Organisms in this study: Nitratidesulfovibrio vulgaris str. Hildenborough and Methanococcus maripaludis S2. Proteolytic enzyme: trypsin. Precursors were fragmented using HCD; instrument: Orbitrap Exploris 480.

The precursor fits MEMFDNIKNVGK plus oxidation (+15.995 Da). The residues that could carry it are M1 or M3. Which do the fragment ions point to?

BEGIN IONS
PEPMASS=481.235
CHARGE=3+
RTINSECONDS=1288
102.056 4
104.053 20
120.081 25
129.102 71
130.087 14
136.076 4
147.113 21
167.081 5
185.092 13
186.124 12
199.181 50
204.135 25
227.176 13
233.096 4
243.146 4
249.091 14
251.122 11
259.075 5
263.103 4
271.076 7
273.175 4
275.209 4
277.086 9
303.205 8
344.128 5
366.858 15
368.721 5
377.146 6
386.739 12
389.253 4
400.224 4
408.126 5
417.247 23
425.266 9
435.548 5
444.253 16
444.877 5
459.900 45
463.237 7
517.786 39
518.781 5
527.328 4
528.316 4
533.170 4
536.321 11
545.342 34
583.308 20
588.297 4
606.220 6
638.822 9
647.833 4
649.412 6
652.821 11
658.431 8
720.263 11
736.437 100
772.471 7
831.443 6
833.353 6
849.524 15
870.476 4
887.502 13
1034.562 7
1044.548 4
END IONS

site: M1 | peptide: M[Oxidation]EMFDNIKNVGK. With the modification on M1 there is a fit to b2 at 277.086, y10++ at 583.308 and y11++ at 647.833; with it on M3 there is not.

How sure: 99%
Fragment assignments: 147.113 is y1, 204.135 is y2, 303.205 is y3, 417.247 is y4, 545.342 is y5, 273.175 is y5++, 658.431 is y6, 772.471 is y7, 386.739 is y7++, 887.502 is y8, 444.253 is y8++, 1034.562 is y9, 517.786 is y9++, 583.308 is y10++, 647.833 is y11++, 277.086 is b2, 408.126 is b3, 129.102 is y1-H2O, 130.087 is y1-NH3, 186.124 is y2-H2O, 400.224 is y4-NH3, 528.316 is y5-NH3, 870.476 is y8-NH3, 638.822 is y11-H2O++, 259.075 is b2-H2O, 344.128 is b3-CH4SO, 833.353 is b7-CH4SO, 249.091 is a2, 459.900 is precursor-CH4SO+++, 243.146 is internal KN, 263.103 is internal FD, 377.146 is internal FDN, 102.056 is Imm-E, 104.053 is Imm-M, 120.081 is Imm-F
Likely interfering peptide: IISIFNKK, charge 2, m/z 481.81; its peaks: 227.176 is b2, 275.209 is y2, 389.253 is y3, 536.321 is y4, 736.437 is y6, 849.524 is y7